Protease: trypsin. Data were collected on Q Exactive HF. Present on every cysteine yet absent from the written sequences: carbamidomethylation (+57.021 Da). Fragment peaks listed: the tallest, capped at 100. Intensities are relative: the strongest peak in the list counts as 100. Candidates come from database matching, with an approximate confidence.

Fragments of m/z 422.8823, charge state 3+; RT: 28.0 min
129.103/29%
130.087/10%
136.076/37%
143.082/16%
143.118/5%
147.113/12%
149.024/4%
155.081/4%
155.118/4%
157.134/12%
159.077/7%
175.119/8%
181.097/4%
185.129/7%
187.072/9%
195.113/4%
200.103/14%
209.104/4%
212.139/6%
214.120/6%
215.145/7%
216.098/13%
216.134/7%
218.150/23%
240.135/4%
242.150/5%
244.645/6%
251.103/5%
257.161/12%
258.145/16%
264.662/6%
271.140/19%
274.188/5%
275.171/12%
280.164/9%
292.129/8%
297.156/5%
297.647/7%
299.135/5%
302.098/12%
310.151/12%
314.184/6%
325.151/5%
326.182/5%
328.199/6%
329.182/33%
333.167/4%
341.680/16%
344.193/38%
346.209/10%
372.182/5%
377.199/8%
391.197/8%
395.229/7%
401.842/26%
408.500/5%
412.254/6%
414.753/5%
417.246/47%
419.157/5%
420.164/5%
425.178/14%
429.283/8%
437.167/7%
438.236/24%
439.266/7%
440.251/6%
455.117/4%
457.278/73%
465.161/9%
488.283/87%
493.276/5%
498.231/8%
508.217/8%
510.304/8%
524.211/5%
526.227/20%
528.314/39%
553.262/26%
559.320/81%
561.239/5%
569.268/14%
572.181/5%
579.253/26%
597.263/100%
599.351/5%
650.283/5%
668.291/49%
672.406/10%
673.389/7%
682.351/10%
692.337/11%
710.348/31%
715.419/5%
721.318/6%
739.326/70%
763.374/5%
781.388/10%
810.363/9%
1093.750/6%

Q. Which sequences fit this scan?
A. KSQLAAN(+0.98)DYQK [high]

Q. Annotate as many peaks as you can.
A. 457.28 = b4, 739.33 = y6, 668.29 = y5, 528.31 = b5, 344.19 = b3, 136.08 = Y immonium, 329.18 = int(SQL), 129.10 = y1-H2O, 553.26 = y4, 438.24 = y3, 258.15 = y2-NH3, 275.17 = y2, 147.11 = y1, 302.10 = int(AN(+0.98)D), 257.16 = y2-H2O, 130.09 = y1-NH3, 810.36 = y7, 465.16 = int(AN(+0.98)DY), 510.30 = b5-H2O, 429.28 = a4, 216.13 = b2, 439.27 = b4-H2O, 440.25 = b4-NH3, 721.32 = y6-H2O, 264.66 = b5^2, 326.18 = b3-H2O, 650.28 = y5-H2O, 599.35 = b6

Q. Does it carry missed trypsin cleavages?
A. The sequence shows 1: after K1.

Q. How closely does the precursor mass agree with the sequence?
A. The m/z calculates to 422.8823, so the error is -0.1 ppm.